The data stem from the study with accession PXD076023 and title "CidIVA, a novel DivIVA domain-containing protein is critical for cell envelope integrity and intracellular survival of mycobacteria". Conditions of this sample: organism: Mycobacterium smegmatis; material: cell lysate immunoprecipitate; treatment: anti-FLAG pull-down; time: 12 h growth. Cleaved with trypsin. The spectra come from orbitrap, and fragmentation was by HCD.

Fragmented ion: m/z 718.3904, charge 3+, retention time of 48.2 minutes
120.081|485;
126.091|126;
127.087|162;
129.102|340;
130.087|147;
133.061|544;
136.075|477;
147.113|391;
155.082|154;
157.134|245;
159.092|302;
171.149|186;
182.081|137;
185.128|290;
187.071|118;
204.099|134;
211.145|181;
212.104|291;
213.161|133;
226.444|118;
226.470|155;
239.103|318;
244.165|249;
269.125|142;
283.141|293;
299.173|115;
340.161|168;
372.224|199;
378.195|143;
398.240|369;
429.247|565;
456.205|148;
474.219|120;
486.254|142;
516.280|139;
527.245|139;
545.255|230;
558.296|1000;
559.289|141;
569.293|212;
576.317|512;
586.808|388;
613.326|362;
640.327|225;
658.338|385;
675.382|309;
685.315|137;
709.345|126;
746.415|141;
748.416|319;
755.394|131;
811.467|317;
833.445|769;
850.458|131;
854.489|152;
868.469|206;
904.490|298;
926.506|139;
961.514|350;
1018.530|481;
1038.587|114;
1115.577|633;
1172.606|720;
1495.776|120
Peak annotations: 147.113 is y1, 372.224 is y3, 429.247 is y4, 576.317 is y5, 675.382 is y6, 746.415 is y7, 833.445 is y8, 904.490 is y9, 961.514 is y10, 1018.530 is y11, 1115.577 is y12, 558.296 is y12²⁺, 1172.606 is y13, 586.808 is y13²⁺, 748.416 is y16²⁺, 185.128 is b2, 486.254 is b5, 658.338 is b7, 755.394 is b8, 868.469 is b9, 1038.587 is b11, 129.102 is y1-H2O, 130.087 is y1-NH3, 559.289 is y5-NH3, 569.293 is b6-H2O, 640.327 is b7-H2O, 850.458 is b9-H2O, 157.134 is a2, 244.165 is a3, 127.087 is internal GP-CO, 155.082 is internal GP, 211.145 is internal PL, 212.104 is internal GPG, 269.125 is internal GPGG, 283.141 is internal GPQ, 120.081 is immonium F
Peptide: IASDVTAPLLGPGGASAVFGPQK, 99%
Modified residues: none
Molecular formula: C97H157N25O30
Matched intensity: 67%
Bonds covered: 17 of 22